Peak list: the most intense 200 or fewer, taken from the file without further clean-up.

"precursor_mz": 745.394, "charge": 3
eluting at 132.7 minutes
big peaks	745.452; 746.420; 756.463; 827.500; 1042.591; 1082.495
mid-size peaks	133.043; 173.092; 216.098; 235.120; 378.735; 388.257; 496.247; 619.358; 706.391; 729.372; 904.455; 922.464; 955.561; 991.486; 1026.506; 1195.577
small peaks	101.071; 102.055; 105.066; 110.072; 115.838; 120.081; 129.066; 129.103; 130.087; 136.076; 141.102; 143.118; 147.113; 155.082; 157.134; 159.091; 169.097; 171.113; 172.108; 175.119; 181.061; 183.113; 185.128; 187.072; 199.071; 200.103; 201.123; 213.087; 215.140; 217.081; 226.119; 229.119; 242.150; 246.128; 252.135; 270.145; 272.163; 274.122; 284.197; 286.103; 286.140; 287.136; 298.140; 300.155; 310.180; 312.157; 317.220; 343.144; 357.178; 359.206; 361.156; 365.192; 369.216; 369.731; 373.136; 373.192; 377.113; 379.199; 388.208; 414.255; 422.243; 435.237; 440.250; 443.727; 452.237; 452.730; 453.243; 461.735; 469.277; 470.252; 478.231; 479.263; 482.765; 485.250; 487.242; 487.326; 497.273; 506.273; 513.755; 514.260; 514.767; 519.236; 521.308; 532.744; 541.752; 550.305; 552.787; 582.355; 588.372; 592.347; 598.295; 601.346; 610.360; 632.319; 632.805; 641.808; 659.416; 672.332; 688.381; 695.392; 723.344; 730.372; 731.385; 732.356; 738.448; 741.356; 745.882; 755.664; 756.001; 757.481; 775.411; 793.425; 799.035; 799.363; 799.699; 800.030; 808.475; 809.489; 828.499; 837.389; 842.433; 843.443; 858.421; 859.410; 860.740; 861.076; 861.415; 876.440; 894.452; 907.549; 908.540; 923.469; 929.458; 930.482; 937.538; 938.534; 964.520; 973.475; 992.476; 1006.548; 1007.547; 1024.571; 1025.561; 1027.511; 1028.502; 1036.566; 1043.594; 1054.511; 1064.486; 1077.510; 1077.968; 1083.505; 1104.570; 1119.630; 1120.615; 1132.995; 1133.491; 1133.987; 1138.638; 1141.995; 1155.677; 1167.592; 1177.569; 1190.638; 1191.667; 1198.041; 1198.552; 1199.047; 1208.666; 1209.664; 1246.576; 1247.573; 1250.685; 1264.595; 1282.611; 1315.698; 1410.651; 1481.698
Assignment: YLAHPLLVETAPAEPLC[+57.0215]PSR
Conf.: fairly high, 90%
Mods: carbamidomethylation on C17
Monoisotopic mass: 2233.1565 Da
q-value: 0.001
Source protein: GDP-D-glucose phosphorylase 1 (A0A8V0WZD0)
Location: 366-385
Species: Gallus gallus
Measured neutral mass: 2233.160 Da
Cleavage: one end was not made by the enzyme
Annotated peaks:
102.055	immonium E
110.072	immonium H
133.043	immonium C(cam)
136.076	immonium Y
175.119	y1
359.206	y3
365.192	y6^2
485.250	b4
513.755	y9^2
514.260	y9^2 iso1
514.767	y9^2 iso2
519.236	y4
632.319	y5
695.392	b6
729.372	y6
730.372	y6 iso1
808.475	b7
858.421	y7
907.549	b8
929.458	y8
1026.506	y9
1027.511	y9 iso1
1036.566	b9
1119.630	b10-18
1208.666	b11
1209.664	b11 iso1

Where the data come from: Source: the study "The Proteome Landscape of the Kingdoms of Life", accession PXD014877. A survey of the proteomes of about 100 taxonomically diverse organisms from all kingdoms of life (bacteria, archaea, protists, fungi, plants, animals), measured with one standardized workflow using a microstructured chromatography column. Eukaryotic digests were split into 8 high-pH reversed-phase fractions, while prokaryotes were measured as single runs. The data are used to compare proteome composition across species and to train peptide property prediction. Sample conditions: organism: Gallus gallus; fraction: high-pH fraction 7. The peptides result from digestion with trypsin. MS2 spectra: HCD, acquired on Q Exactive.